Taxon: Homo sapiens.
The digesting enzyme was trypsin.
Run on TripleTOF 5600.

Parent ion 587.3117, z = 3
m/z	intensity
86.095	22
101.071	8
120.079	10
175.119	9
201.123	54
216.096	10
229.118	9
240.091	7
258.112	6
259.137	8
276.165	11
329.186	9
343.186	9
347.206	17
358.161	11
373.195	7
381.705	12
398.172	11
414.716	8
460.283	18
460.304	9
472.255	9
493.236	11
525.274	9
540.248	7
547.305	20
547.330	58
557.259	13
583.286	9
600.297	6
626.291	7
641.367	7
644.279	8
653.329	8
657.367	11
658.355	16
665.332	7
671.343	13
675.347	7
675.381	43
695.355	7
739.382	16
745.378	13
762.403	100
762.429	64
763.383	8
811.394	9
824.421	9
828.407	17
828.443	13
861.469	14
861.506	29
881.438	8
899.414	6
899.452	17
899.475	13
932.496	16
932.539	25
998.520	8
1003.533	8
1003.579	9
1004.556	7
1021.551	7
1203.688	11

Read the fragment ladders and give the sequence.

With m/z 587.3117 and charge 3+, the precursor has a neutral mass of 1758.913 Da.

y series (read from the C-terminus; start 19.018, water plus a proton):
y1 175.119: +156.101 = R
y2 276.165: +101.046 = T
y3 347.206: +71.041 = A
y4 460.283: +113.077 = L/I
y5 547.330: +87.047 = S
y6 675.381: +128.051 = Q
y7 762.403: +87.022 = S
y8 861.469: +99.066 = V
y10 1003.533: +142.064 = a gap consistent with A + A
Last y -> MH+ (whole peptide): 756.39 = unidentified residues

b series, reading in from the N-terminus, initial value a proton (1.007):
b2 229.118: +228.111 = tentatively D + L/I, or E + V, or M + P, order unknown
b3 358.161: +129.043 = E
b5 557.259: +199.098 = tentatively A + Q, order unknown
b6 644.279: +87.020 = S
b8 828.407: +184.128 = tentatively A + L/I, order unknown
b9 899.452: +71.045 = A
b10 998.520: +99.068 = V

The complement of y 1003.533 lies 113.12 from b 644.279: L/I
The complement of y 1003.533 lies 71.01 from b 828.407: A

Putting the steps together: [228.111]E[199.098]SLAAVSQSLATR. This is not a full sequence. L = Leu or Ile.

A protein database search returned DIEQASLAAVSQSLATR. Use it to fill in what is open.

- DI: calculated 228.111, observed 228.111
- QA: calculated 199.096, observed 199.098
Peptide mass: 1758.911 Da (calculated).

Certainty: secure, 99%
Identified fragments: 175.119 -> y1, 276.165 -> y2, 347.206 -> y3, 460.283 -> y4, 547.330 -> y5, 675.381 -> y6, 762.403 -> y7, 381.705 -> y7 2+, 861.469 -> y8, 1003.533 -> y10, 1203.688 -> y12, 229.118 -> b2, 358.161 -> b3, 557.259 -> b5, 644.279 -> b6, 828.407 -> b8, 899.452 -> b9, 998.520 -> b10, 259.137 -> y2-NH3, 657.367 -> y6-H2O, 658.355 -> y6-NH3, 329.186 -> y6-H2O 2+, 745.378 -> y7-NH3, 373.195 -> y7-NH3 2+, 811.394 -> b8-NH3, 881.438 -> b9-H2O, 201.123 -> a2, 216.096 -> int SQ, 86.095 -> imm. L/I, 101.071 -> imm. Q